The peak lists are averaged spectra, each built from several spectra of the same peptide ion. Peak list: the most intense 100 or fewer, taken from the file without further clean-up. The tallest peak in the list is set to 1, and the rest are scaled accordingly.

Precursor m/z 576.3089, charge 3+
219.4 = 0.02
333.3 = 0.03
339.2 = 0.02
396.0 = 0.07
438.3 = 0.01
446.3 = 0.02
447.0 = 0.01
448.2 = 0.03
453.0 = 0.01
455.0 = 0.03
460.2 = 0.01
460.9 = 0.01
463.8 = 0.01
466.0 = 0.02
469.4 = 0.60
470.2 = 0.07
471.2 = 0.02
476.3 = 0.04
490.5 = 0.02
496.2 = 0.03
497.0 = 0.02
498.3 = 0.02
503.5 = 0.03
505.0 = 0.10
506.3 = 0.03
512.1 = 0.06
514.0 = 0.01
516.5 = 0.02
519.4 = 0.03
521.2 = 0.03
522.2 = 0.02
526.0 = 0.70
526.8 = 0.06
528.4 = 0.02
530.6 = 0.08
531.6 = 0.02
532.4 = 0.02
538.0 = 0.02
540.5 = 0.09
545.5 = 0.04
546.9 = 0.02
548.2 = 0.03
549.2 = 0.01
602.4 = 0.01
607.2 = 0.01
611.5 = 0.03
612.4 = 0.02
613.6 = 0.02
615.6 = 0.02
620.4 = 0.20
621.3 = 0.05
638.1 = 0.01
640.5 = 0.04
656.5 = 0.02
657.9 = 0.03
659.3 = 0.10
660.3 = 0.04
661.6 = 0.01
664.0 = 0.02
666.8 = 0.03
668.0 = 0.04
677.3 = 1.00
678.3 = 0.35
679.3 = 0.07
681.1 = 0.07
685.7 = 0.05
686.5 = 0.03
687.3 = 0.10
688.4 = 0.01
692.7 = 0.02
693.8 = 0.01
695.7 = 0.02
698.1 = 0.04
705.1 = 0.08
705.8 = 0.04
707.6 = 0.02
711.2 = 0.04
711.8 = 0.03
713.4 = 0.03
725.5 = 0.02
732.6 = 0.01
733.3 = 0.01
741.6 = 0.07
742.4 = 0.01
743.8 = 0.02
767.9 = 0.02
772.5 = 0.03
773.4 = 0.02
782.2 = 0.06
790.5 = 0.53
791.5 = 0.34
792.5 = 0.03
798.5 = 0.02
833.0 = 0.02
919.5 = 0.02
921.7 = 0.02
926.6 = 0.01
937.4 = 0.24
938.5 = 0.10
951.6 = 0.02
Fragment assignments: 677.3 y7 or b7, 526.0 y10++ or b10++, 469.4 y9++ or b9++, 790.5 b8 or y8, 937.4 y9 or b9, 620.4 b6 or y6, 505.0 y5, 659.3 y7-H2O or b7-H2O, 448.2 y4, 333.3 y3, 521.2 b5
Likeliest peptide: HQIAAVGLFLGDGDSVK (99%)
Modifications: none
Chemical formula: C77H123N21O24
Monoisotopic mass: 1725.9050 Da
Cleavages seen: 4 of 16
Organism: Escherichia coli

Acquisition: Sample organism: Escherichia coli. Which fragmentation method? CID. Expect fragment mass errors of up to 0.5 m/z.